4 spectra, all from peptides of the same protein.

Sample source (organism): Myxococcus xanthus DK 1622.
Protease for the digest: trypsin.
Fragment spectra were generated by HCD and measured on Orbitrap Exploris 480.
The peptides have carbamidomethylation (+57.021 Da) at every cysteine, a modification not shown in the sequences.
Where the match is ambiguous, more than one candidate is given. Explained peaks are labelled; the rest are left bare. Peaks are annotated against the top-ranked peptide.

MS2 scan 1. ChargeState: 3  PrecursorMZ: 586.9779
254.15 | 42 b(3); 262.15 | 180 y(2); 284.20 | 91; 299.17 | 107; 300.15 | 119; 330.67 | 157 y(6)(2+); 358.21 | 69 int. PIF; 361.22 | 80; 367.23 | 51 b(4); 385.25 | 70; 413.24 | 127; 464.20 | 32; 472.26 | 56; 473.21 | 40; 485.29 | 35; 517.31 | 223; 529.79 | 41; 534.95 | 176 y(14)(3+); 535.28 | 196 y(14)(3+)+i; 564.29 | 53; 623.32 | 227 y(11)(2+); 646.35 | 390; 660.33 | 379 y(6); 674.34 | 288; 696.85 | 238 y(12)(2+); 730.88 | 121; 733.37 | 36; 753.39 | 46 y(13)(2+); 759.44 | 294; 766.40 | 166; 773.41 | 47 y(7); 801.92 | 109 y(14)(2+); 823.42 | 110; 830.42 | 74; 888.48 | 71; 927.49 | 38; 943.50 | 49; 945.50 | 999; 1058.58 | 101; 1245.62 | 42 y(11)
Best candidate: GVPIFPCSKIPVSDSR 0.99
Probably mixed in: LLGEIEGVSVR (2+), giving b(3) 284.20, y(3) 361.22, b(4) 413.24, y(5) 517.31, y(6) 646.35, y(7) 759.44, y(8) 888.48, y(9) 945.50, y(10) 1058.58

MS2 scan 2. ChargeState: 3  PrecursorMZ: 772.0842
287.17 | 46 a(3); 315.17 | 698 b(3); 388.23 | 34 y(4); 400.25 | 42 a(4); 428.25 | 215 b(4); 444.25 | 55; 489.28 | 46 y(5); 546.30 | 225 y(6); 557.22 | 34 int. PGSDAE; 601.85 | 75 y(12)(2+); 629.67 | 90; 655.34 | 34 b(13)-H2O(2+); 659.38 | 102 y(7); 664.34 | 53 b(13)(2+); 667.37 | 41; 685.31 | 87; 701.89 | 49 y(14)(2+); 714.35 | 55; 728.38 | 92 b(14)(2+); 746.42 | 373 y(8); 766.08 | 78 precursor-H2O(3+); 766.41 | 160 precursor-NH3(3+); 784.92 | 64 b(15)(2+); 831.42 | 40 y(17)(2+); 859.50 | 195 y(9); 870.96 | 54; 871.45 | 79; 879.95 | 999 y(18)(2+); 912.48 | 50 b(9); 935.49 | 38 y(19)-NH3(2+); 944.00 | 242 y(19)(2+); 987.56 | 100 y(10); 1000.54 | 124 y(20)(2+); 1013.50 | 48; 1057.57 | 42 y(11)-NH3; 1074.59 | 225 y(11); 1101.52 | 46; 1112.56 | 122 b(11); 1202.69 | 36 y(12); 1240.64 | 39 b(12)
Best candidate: SNIIKPGSDAEKSQLSLGTAAAR 0.99

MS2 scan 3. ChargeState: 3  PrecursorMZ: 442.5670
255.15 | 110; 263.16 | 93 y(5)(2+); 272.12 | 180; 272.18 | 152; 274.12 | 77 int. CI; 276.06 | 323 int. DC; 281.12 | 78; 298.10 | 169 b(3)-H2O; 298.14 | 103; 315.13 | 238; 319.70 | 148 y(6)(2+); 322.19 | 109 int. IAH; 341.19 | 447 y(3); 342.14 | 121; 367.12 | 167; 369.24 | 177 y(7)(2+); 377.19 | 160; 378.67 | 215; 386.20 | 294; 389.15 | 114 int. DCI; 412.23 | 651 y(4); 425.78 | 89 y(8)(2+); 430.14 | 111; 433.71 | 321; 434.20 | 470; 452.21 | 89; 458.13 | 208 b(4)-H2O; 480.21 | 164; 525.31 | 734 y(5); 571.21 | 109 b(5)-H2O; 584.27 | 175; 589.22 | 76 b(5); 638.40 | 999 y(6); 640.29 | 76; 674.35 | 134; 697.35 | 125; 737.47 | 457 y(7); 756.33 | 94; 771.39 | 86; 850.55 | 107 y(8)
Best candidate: EADCIVLIAHGK 0.99

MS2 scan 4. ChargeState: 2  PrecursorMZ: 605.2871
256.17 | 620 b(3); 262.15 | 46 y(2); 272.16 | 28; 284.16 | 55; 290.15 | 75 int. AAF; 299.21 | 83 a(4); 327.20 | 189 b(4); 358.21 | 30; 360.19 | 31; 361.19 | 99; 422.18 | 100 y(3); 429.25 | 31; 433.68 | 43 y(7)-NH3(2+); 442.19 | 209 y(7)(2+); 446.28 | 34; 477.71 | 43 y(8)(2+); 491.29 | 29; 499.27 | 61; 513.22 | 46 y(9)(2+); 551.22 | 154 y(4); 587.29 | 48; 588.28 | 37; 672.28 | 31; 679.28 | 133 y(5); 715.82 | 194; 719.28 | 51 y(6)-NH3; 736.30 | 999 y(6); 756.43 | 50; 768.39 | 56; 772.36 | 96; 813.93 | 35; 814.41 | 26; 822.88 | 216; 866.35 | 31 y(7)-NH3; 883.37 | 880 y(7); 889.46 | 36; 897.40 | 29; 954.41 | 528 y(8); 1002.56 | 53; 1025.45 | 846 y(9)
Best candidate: AIAAFGQECSR 0.99

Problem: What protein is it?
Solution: Cyclic nucleotide-binding domain protein (MXAN_6248, Q1CYZ6).

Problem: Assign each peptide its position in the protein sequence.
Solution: SNIIKPGSDAEKSQLSLGTAAAR (2-24), EADCIVLIAHGK (128-139), AIAAFGQECSR (349-359), GVPIFPCSKIPVSDSR (379-394).

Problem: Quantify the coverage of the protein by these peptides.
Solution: They cover 62 of 469 residues (13%).